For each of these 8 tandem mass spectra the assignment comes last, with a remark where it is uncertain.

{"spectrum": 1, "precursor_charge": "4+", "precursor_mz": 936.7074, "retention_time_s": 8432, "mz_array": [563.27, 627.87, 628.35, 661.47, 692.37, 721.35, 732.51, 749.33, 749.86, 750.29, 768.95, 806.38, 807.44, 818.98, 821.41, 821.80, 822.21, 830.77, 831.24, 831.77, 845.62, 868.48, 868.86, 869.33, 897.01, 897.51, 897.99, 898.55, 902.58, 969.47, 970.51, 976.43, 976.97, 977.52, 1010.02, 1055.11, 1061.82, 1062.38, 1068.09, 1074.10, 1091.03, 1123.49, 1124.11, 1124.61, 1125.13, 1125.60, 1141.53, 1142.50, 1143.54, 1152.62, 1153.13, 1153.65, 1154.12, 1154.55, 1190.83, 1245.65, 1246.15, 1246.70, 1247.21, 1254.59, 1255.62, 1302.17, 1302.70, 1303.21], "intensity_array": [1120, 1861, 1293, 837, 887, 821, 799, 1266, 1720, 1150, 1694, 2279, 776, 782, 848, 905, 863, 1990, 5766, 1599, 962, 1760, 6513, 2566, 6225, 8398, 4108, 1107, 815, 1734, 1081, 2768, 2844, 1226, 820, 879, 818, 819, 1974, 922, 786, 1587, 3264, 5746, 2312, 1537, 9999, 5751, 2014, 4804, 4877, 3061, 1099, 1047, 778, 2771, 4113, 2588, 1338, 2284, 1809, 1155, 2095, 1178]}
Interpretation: [iTRAQ8plex]-GSLVALGFSDGQEARPEDIGWLN[Deamidated]GYNETTGER, 90% / [iTRAQ8plex]-GSLVALGFSDGQEARPEDIGWLNGYN[Deamidated]ETTGER, 5%
Error: -0.3 ppm
Protein: Phosphatidylinositol 3-kinase regulatory subunit alpha (Pik3r1, P26450)
Observed mass: 3742.800 Da
Fragment ions for the leading candidate:
- 563.27: y5
- 661.47: b4
- 692.37: y6
- 732.51: b5
- 806.38: y7
- 807.44: y7 isotope
- 818.98: b14^2+
- 845.62: b6
- 897.01: b15^2+
- 902.58: b7
- 969.47: y8
- 970.51: y8 isotope
- 976.43: y17^2+
- 1010.02: b17^2+
- 1123.49: y10-H2O
- 1124.11: b19^2+
- 1141.53: y10
- 1142.50: y10 isotope
- 1152.62: b20^2+
- 1245.65: b21^2+
- 1254.59: y11
- 1255.62: y11 isotope
- 1302.17: b22^2+

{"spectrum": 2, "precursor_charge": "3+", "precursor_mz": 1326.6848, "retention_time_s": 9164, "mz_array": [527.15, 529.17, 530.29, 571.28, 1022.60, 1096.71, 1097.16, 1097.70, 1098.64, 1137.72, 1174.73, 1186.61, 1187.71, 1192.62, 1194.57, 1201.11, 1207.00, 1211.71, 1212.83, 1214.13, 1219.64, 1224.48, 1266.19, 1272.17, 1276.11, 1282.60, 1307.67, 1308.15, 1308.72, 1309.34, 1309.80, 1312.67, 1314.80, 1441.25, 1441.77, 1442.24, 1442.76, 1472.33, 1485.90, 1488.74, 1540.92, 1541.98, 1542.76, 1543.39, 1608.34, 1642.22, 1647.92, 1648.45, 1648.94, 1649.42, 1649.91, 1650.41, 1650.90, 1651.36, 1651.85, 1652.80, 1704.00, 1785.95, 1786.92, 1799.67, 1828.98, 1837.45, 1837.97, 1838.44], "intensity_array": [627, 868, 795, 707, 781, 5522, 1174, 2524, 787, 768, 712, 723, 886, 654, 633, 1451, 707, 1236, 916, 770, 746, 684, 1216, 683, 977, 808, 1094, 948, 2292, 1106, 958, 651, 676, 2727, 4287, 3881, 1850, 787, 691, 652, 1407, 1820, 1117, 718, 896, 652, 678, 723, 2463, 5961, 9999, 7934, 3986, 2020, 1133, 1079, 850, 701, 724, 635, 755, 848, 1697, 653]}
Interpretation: unassigned
Observed mass: 3977.033 Da

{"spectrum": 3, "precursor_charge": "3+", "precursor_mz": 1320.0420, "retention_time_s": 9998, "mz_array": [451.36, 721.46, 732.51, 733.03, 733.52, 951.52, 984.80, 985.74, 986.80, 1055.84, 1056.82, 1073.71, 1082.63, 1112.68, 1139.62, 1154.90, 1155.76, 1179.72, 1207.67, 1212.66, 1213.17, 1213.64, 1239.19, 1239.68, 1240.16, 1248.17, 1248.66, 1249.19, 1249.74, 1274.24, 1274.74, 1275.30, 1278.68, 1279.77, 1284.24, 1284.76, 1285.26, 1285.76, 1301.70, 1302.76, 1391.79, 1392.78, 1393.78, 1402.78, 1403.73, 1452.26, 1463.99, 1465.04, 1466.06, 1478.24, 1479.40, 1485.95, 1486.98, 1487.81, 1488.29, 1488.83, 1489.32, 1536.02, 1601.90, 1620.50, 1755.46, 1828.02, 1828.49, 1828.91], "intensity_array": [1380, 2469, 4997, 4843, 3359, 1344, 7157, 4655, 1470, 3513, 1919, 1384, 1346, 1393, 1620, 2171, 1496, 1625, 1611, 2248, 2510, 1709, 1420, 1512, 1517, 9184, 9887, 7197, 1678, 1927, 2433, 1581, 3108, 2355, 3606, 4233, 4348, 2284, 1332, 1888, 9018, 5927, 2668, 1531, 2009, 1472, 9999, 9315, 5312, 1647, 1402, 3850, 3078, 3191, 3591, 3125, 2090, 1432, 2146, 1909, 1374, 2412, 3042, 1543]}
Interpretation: [iTRAQ8plex]-TEADTEQQALPLPDLAEQFAPPDVAPPLLIK[iTRAQ8plex], carrying a sodium ion in place of a proton (+21.982 Da) at an undetermined site, 40%
Observed mass: 3957.104 Da
Fragment ions:
- 451.36: y1
- 721.46: b4
- 951.52: b6
- 984.80: y6
- 985.74: y6 isotope
- 1055.84: y7
- 1056.82: y7 isotope
- 1154.90: y8
- 1155.76: y8 isotope
- 1207.67: b8
- 1274.74: y9-NH3
- 1278.68: b9
- 1279.77: b9 isotope
- 1284.24: y21^2+
- 1391.79: b10
- 1392.78: b10 isotope
- 1402.78: b23^2+
- 1452.26: b24^2+
- 1485.95: y11
- 1486.98: y11 isotope
- 1487.81: b25^2+
- 1601.90: b12

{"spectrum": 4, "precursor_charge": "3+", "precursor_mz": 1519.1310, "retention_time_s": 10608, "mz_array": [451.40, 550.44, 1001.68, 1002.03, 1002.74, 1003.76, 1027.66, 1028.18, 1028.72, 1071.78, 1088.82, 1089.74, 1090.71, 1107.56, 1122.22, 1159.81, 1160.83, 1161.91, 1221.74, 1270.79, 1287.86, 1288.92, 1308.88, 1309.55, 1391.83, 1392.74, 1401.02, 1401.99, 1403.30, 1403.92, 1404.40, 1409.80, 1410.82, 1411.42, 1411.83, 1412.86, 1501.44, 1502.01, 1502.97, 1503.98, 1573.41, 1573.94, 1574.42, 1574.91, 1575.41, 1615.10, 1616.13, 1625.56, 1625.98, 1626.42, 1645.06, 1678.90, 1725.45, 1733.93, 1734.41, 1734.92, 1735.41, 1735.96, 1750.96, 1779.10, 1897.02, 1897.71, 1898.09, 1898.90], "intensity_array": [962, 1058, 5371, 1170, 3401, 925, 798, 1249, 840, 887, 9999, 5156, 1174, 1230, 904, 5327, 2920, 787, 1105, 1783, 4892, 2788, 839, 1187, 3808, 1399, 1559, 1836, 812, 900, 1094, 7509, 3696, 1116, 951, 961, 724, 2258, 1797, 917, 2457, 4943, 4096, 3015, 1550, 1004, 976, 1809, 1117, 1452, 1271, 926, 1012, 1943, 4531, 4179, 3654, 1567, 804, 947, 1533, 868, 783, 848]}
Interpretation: [iTRAQ8plex]-SLLSTGDENSTPGDAFGEMVTSPLTQ[Deamidated]LTLQASPLQIVK[iTRAQ8plex], 35% / [iTRAQ8plex]-SLLSTGDENSTPGDAFGEMVTSPLTQLTLQASPLQIVK[iTRAQ8plex] at M+1, 35% / [iTRAQ8plex]-SLLSTGDENSTPGDAFGEMVTSPLTQLTLQ[Deamidated]ASPLQIVK[iTRAQ8plex], 10%
Protein: Myocardin-related transcription factor A (Mrtfa, Q8K4J6)
Observed mass: 4554.371 Da
Fragment ions for the leading candidate:
- 451.40: y1
- 550.44: y2
- 1001.68: y6
- 1028.18: y16^2+
- 1071.78: y7-NH3 or y17^2+
- 1088.82: y7
- 1089.74: y7 isotope
- 1107.56: b8 or b19^2+
- 1122.22: y18^2+
- 1159.81: y8
- 1160.83: y8 isotope
- 1221.74: b9
- 1270.79: y9-NH3
- 1287.86: y9
- 1288.92: y9 isotope
- 1391.83: b11-H2O
- 1401.02: y10
- 1403.92: y23^2+
- 1409.80: b11
- 1410.82: b11 isotope
- 1502.01: y11
- 1502.97: y11 isotope
- 1573.94: y27^2+
- 1615.10: y12
- 1616.13: y12 isotope
- 1625.98: b29-H2O^2+
- 1678.90: b14
- 1734.41: b31^2+
- 1897.02: b16

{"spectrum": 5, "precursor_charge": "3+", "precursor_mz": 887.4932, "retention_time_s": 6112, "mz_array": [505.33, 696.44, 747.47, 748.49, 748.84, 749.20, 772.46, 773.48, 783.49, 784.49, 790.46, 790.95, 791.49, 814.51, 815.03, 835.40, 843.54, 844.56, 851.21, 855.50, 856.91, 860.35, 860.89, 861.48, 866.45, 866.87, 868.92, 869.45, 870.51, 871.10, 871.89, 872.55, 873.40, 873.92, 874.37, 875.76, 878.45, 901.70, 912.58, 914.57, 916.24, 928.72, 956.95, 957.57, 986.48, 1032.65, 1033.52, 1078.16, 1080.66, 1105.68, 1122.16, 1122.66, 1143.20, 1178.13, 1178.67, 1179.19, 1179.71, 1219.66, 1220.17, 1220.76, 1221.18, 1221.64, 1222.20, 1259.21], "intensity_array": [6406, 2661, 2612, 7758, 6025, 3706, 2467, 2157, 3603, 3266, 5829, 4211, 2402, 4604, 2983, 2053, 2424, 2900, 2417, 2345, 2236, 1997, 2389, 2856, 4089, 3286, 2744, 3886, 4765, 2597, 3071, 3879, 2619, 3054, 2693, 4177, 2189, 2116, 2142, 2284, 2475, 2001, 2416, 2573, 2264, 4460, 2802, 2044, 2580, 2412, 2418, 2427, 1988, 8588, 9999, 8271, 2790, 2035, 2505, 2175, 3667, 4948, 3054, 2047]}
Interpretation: [iTRAQ8plex]-AELEGLDK[iTRAQ8plex]DQMLQEK[iTRAQ8plex] at M+1, 75% / [iTRAQ8plex]-AELEGLDK[iTRAQ8plex]DQMLQ[Deamidated]EK[iTRAQ8plex], 5%
Observed mass: 2659.458 Da (M+1 peak)
Fragment ions for the leading candidate:
- 505.33: b2
- 747.47: b4
- 790.46: b9^2+
- 814.51: y8^2+
- 871.89: y9^2+
- 928.72: y10^2+
- 956.95: y11^2+
- 1032.65: b7
- 1033.52: b7 isotope
- 1078.16: y13^2+
- 1080.66: y6

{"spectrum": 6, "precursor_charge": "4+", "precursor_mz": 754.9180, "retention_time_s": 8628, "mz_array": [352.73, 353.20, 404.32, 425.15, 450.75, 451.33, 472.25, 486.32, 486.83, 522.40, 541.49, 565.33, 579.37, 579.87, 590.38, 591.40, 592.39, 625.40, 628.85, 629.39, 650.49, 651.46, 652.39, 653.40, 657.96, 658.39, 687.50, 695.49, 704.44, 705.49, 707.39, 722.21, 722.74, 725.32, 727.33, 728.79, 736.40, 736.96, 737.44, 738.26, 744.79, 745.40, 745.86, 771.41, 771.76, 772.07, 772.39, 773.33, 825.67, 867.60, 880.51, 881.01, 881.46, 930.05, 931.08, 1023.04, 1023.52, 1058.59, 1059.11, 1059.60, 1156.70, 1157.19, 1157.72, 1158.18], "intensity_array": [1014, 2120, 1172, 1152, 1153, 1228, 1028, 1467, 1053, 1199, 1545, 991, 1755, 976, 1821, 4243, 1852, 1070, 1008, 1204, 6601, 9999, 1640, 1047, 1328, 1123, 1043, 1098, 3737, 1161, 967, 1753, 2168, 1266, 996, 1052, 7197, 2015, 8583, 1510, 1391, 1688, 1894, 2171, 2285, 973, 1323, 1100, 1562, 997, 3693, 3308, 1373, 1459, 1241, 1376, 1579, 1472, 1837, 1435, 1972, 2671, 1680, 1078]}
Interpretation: [iTRAQ8plex]-VHYPVAWVNTMVFDFK[iTRAQ8plex]GQLR at M+1, 85%
Protein: Phosphatidylinositol 4,5-bisphosphate 3-kinase catalytic subunit beta isoform (Pik3cb, Q8BTI9)
Observed mass: 3015.643 Da (M+1 peak)
Fragment ions:
- 352.73: b3^2+
- 404.32: b1
- 450.75: b5^2+
- 486.32: b6^2+
- 541.49: b2
- 579.37: b7^2+
- 628.85: b8^2+
- 704.44: b3
- 705.49: b3 isotope
- 736.40: b10^2+
- 880.51: y12^2+
- 930.05: y13^2+
- 1023.04: y14^2+
- 1058.59: y15^2+
- 1156.70: y17^2+

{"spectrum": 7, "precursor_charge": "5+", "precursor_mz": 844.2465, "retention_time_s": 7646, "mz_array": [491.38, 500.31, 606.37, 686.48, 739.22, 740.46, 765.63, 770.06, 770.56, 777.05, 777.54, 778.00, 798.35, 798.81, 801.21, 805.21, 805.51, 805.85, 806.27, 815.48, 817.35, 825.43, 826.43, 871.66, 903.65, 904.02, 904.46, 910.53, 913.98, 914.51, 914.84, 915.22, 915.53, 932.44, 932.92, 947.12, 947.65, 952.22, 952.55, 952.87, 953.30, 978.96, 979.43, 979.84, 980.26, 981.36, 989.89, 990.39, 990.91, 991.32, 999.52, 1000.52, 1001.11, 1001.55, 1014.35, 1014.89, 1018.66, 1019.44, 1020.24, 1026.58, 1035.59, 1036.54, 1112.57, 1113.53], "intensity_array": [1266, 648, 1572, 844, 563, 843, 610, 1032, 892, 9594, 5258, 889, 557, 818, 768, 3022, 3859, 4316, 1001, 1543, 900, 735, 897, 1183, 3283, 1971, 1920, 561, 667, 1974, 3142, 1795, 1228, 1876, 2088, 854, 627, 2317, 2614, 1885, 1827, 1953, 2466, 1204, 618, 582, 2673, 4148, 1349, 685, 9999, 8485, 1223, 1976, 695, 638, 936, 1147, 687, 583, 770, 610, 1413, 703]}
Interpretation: none found
Observed mass: 4216.196 Da

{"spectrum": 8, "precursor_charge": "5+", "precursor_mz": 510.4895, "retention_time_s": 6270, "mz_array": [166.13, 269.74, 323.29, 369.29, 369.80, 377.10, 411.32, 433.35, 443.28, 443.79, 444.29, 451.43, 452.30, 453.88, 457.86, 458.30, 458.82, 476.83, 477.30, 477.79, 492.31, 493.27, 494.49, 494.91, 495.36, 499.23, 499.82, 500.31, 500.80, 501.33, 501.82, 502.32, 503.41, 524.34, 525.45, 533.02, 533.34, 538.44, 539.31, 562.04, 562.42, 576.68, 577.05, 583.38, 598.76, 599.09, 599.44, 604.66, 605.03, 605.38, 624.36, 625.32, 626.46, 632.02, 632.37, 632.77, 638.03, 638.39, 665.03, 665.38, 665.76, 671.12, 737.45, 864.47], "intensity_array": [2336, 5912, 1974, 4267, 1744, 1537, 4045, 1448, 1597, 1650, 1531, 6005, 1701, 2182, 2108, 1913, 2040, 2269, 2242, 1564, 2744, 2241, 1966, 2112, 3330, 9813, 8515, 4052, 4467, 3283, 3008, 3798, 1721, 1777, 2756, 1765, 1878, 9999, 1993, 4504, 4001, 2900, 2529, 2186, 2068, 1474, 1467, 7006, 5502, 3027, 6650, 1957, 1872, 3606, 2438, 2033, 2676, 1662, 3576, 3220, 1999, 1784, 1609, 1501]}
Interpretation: [iTRAQ8plex]-N[Deamidated]GFIQSLK[iTRAQ8plex]DDPSVSK[iTRAQ8plex], 95%
Error: -7.9 ppm
Protein: Immunoglobulin G-binding protein A (spa, P38507)
Observed mass: 2547.411 Da
Fragment ions:
- 433.35: y1-H2O or b5^2+
- 451.43: y1
- 452.30: y1 isotope
- 477.30: b2
- 533.34: b7^2+ or y9^3+
- 538.44: y2
- 539.31: y2 isotope
- 562.42: y10^3+
- 605.03: y11^3+
- 624.36: b3
- 625.32: b3 isotope
- 737.45: b4
- 864.47: b10^2+

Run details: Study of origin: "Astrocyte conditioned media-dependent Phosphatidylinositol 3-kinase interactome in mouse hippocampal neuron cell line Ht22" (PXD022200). Sample species: Mus musculus. Conditions of this sample: strain: Ht22; material: cells; extract: PI3K p85 immunoprecipitate; mixed channels: astrocyte conditioned media x3, cell-free media x3, blocking-peptide negative control. Digestion was done with trypsin. Instrument and fragmentation method: Orbitrap Fusion, CID. Fragment masses are of low resolution, good to about 0.5 m/z.